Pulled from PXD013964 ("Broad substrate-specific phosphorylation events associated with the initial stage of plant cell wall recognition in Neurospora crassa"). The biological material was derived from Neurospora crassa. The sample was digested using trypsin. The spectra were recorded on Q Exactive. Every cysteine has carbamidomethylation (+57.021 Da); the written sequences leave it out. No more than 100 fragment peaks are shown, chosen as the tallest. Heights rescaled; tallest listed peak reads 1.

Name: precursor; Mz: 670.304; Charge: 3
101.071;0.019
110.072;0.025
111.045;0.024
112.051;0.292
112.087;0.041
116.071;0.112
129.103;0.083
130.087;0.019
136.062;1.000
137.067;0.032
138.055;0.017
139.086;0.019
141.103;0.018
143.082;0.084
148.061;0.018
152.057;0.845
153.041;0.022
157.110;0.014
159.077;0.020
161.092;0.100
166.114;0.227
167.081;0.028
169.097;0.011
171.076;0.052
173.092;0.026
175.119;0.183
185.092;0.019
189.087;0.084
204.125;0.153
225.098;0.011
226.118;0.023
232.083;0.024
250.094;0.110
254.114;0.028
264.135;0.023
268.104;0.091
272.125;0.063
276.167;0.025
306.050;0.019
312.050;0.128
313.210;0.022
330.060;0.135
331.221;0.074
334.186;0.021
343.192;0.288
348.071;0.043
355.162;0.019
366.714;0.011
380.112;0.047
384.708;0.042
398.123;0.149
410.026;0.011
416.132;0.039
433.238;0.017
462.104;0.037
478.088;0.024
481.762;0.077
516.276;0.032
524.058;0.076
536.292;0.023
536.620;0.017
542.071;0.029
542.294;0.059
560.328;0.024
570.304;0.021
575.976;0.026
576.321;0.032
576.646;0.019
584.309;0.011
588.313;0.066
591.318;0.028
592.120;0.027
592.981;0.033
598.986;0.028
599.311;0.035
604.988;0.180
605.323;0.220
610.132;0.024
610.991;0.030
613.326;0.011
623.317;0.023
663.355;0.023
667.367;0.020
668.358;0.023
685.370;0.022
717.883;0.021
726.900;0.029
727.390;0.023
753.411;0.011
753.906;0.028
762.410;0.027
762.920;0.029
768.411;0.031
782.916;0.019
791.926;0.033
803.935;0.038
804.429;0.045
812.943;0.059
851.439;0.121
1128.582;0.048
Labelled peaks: R-NH3 immonium at 112.087 | y1-H2O at 157.110 | a2 at 161.092 | y2++ at 166.114 | b2-H2O at 171.076 | y1 at 175.119 | b2 at 189.087 | b3-H3PO4 at 272.125 | y2-H2O at 313.210 | y2 at 331.221 | b7-H3PO4++ at 334.186 | y6++ at 343.192 | int. PAAD at 355.162 | y7-H3PO4++ at 384.708 | y8-H3PO4++ at 433.238 | y9-H3PO4++ at 481.762 | b6-H3PO4 at 570.304 | y5 at 588.313 | y6-H2O at 667.367 | y6-NH3 at 668.358 | y6 at 685.370 | y7-H3PO4 at 768.411 | b9-H3PO4 at 851.439
Best match: STT[Phospho]AARPPSPPT[Phospho]PAADRR
Match probability: 40%
Also possible: STTAARPPS[Phospho]PPT[Phospho]PAADRR (40%); S[Phospho]TTAARPPSPPT[Phospho]PAADRR (10%); ST[Phospho]TAARPPSPPT[Phospho]PAADRR (5%)
Organism: Neurospora crassa | Neutral mass: 2007.890 Da